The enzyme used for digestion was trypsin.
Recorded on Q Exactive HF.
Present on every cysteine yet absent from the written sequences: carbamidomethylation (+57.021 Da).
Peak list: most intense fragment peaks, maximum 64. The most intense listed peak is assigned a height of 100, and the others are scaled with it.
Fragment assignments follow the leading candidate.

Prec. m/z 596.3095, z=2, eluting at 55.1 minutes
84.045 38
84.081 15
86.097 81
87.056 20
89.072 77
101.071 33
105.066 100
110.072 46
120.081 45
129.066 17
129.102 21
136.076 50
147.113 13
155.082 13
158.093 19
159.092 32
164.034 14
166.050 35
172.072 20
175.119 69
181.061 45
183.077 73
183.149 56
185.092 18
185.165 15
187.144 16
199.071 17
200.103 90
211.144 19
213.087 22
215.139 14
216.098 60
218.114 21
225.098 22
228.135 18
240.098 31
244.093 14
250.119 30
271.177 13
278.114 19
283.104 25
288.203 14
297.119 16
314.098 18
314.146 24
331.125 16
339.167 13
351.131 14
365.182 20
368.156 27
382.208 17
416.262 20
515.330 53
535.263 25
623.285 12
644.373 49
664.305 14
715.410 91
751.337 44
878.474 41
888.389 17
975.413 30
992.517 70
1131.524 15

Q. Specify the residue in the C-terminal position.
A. It is arginine (R).

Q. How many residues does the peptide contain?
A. It has 10 residues.

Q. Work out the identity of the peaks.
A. 175.119 = y1 | 288.203 = y2 | 416.262 = y3 | 515.330 = y4 | 644.373 = y5 | 715.410 = y6 | 878.474 = y7 | 992.517 = y8 | 200.103 = b2 | 314.146 = b3 | 158.093 = y1-NH3 | 271.177 = y2-NH3 | 183.077 = b2-NH3 | 297.119 = b3-NH3 | 84.045 = E-H2O immonium | 86.097 = L/I immonium | 87.056 = N immonium | 101.071 = Q immonium | 136.076 = Y immonium

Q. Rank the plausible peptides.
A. AQNYAEVQLR
Reliability: firm

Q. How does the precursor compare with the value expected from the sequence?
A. Theoretical m/z 596.3095; mass error +0.1 ppm.

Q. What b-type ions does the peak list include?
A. b2 and b3.

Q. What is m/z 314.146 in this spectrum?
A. Peak at m/z 314.146, assigned b3: the first 3 residues (AQN), charge 1+.

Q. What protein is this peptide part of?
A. Chromosome partition protein Smc (smc, A0AAN1ZNG0), residues 75 to 84 (shared; other genes: 3).